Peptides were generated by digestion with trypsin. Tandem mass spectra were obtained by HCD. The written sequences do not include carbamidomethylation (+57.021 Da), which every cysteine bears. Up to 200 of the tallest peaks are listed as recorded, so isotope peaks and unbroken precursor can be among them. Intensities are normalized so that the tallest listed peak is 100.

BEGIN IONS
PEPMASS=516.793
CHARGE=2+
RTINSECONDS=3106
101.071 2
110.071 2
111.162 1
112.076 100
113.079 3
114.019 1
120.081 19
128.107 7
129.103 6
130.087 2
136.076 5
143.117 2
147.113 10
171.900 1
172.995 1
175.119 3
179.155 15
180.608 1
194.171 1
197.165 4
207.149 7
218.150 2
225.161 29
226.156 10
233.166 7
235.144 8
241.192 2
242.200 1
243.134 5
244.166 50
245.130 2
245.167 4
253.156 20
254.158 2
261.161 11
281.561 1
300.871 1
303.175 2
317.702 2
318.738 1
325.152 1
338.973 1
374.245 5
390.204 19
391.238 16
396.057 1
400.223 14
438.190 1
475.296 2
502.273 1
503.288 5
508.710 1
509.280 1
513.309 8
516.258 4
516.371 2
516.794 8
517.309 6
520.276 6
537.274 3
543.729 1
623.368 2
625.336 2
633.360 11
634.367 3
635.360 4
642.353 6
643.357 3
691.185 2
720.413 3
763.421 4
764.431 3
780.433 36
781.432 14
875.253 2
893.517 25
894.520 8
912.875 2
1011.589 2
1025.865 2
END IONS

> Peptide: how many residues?
The peptide is 8 residues long.

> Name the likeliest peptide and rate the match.
  (ac)-PLFLEFPK: 99%

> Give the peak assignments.
m/z 147.113: y1
m/z 244.166: y2
m/z 391.238: y3
m/z 520.276: y4
m/z 633.360: y5
m/z 780.433: y6
m/z 893.517: y7
m/z 253.156: b2
m/z 400.223: b3
m/z 513.309: b4
m/z 642.353: b5
m/z 129.103: y1-H2O
m/z 130.087: y1-NH3
m/z 226.156: y2-H2O
m/z 502.273: y4-H2O
m/z 235.144: b2-H2O
m/z 112.076: a1
m/z 225.161: a2
m/z 516.794: p++
m/z 233.166: internal LF-CO
m/z 243.134: internal LE
m/z 245.130: internal FP
m/z 261.161: internal LF
m/z 374.245: internal LFL
m/z 390.204: internal FLE
m/z 503.288: internal LFLE
m/z 537.274: internal FLEF
m/z 120.081: imm(F)
m/z 113.079: a1 isotope
m/z 245.167: y2 isotope
m/z 254.158: b2 isotope
m/z 634.367: y5 isotope
m/z 643.357: b5 isotope
m/z 781.432: y6 isotope
m/z 894.520: y7 isotope

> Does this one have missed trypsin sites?
Count: 0.

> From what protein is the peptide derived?
Lysosomal alpha-glucosidase (GAA, P10253), residues 726 to 733.